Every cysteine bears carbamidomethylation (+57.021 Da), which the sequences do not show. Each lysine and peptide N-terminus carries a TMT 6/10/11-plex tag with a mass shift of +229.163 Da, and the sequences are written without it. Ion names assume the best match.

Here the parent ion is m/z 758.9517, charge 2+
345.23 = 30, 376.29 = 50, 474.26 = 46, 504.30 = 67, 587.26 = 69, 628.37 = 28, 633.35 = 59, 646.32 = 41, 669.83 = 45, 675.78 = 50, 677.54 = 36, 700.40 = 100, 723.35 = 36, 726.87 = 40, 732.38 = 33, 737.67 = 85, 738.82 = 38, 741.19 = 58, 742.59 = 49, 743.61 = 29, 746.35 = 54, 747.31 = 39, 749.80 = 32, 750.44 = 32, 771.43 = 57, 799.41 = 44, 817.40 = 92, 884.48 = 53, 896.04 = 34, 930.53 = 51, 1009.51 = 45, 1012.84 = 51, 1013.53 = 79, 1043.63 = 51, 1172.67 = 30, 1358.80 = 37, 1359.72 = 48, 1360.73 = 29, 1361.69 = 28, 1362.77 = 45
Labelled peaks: [(376.29, "y1 +K"), (504.30, "y2 +Q"), (633.35, "y3 +E"), (746.35, "y4 +L"), (817.40, "y5 +A"), (930.53, "y6 +L"), (1043.63, "y7 +L"), (1172.67, "y8 +E"), (345.23, "b1 +D"), (474.26, "b2 +E"), (587.26, "b3 +L"), (700.40, "b4 +L"), (771.43, "b5 +A"), (884.48, "b6 +L"), (1013.53, "b7 +E"), (749.80, "p-H2O++")]
ID: DELLALEQK
Assignment confidence: very strong, 99%
Theoretical neutral mass: 1515.8914 Da
Error: -1.7 ppm
Intensity explained: 48%
Protein's organism: Mus musculus
Residues whose order the peaks leave open: none

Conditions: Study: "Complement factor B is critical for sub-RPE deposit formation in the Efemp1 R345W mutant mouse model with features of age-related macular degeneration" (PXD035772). The sample analysed here came from Mus musculus. Proteins were subjected to digestion with trypsin. The spectra come from Orbitrap Fusion Lumos, and fragmentation was by CID. Fragment masses are of low resolution, good to about 0.5 m/z.